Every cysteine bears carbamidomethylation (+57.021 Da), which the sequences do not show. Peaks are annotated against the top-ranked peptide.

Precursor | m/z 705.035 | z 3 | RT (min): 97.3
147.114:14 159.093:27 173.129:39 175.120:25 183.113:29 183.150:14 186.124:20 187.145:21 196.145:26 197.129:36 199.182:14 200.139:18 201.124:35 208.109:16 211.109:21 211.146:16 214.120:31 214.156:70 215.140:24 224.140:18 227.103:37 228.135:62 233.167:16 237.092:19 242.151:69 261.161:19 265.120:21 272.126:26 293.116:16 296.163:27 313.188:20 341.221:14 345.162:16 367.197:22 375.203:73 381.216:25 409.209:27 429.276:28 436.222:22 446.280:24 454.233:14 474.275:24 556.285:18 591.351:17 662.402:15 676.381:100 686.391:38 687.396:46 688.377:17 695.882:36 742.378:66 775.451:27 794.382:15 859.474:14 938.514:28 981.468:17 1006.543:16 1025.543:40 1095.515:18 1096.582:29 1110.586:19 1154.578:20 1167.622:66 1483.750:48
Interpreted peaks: 147.11 is y1 | 200.14 is a2 | 211.11 is b2-NH3 | 228.14 is b2 | 591.35 is y5 | 742.38 is y13^2 | 1110.59 is y10 | 1483.75 is y13
Putative peptide: INSTTLPEFSFDAVTTNKK
Posterior probability: 0.90
Also possible: none in contention
PTMs: none | Explained intensity: 14% | Bond coverage: 5 of 18 | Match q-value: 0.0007 | Protein match: Trimethyllysine dioxygenase, mitochondrial (NEMVEDRAFT_v1g122521, A7SLB9) | Position in protein: 88-106 | Precursor neutral mass: 2112.083 Da | Order taken from the database: I1-N2, S3-L6, P7-F9, S10-V14, T15-K18

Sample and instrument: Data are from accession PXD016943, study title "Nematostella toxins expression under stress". The biological source of the sample is Nematostella vectensis. Recorded for this sample: material: whole polyps (3 females pooled); strain: North Carolina population; treatment: control (20 °C, normal conditions). Digestion was done with trypsin. Fragmentation was carried out by HCD, with Q Exactive as the instrument.